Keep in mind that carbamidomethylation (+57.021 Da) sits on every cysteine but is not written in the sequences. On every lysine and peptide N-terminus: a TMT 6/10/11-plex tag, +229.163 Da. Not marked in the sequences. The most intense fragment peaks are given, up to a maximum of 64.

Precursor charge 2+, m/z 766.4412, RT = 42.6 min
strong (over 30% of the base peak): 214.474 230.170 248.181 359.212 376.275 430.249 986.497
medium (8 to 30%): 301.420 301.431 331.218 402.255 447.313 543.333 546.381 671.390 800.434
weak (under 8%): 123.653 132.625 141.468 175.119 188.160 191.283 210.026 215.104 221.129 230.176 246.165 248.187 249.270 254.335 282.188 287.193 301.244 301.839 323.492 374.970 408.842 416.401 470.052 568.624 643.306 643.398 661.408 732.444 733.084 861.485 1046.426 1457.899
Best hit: EALQEADVAK (prob. 99%)
PTMs: only the fixed ones; Monoisotopic mass: 1530.8659 Da; Precursor error: +1.3 ppm; Matched intensity: 65%; Bond coverage: 9 of 9; From protein: Disks large homolog 5 (Dlg5, E9Q9R9); Taxon: Mus musculus; Precursor neutral mass: 1530.868 Da; Order not fixed by the main ion series: none
Matched peaks: 215.104 = int(DV), 230.170 = cleaved tag, 331.218 = a1, 359.212 = b1, 376.275 = y1, 402.255 = a2, 430.249 = b2, 447.313 = y2, 543.333 = b3, 546.381 = y3, 643.398 = y4-H2O, 661.408 = y4, 671.390 = b4, 732.444 = y5, 800.434 = b5, 861.485 = y6, 986.497 = b7

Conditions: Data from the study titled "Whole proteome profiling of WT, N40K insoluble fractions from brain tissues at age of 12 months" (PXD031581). Organism: Mus musculus. Digested with trypsin. Instrument and fragmentation method: Q Exactive HF, HCD.